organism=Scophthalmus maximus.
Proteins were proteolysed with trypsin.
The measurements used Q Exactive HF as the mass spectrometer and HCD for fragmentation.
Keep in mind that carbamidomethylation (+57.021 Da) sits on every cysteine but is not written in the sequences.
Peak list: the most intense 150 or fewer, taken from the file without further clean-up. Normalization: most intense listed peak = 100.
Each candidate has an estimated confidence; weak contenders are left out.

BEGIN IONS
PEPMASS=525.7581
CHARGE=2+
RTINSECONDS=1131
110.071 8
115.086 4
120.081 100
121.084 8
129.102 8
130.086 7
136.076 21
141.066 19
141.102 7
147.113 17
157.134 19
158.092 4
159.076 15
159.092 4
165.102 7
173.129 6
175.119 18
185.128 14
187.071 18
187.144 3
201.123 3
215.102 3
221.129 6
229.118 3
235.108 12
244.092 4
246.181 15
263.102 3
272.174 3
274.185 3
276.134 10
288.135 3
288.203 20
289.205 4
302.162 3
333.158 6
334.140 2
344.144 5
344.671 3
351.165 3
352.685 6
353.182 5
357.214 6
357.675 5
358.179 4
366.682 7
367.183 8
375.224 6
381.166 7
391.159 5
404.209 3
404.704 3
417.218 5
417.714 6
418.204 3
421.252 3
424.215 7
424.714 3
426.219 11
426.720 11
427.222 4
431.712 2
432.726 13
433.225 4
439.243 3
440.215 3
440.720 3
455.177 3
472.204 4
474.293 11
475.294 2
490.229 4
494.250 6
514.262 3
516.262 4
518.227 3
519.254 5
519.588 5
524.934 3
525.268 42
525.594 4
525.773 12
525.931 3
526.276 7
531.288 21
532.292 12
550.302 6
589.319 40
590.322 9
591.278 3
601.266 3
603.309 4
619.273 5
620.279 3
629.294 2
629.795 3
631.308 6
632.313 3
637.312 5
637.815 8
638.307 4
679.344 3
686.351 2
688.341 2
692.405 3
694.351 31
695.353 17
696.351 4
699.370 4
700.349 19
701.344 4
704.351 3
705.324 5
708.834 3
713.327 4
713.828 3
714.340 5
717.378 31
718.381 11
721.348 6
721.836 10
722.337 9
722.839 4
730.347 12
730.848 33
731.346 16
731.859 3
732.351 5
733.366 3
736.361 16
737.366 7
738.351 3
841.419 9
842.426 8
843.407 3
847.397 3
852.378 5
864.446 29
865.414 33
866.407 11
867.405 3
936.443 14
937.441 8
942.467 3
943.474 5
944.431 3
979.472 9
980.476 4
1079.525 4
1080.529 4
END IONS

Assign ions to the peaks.
ion	m/z
imm. F	120.081
imm. F iso1	121.084
y1-H2O+	129.102
y1-NH3+	130.086
y1+	147.113
a2+	159.076
b2+	187.071
y2+	246.181
b3+	334.140
int. DVE	344.144
y3-H2O+	357.214
y3+	375.224
int. DFQ	391.159
y7-NH3++	424.215
y7-NH3++ iso1	424.714
y7++	432.726
y7++ iso1	433.225
int. QDVE	472.204
y4+	474.293
y4+ iso1	475.294
int. FQDV	490.229
y5+	589.319
y5+ iso1	590.322
y6-H2O+	699.370
y6-NH3+	700.349
y6+	717.378
y6+ iso1	718.381
y7+	864.446
y8+	979.472
y8+ iso1	980.476

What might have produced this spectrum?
{"ADFQDVEVK": "confident"}
Looks chimeric with: LAEGEEFVR/2 at m/z 525.27, with y1+ 175.119, b2+ 185.128, y2+ 274.185, y3+ 421.252, y4+ 550.302, y5+ 679.344, y6+ 736.361, y8+ 936.443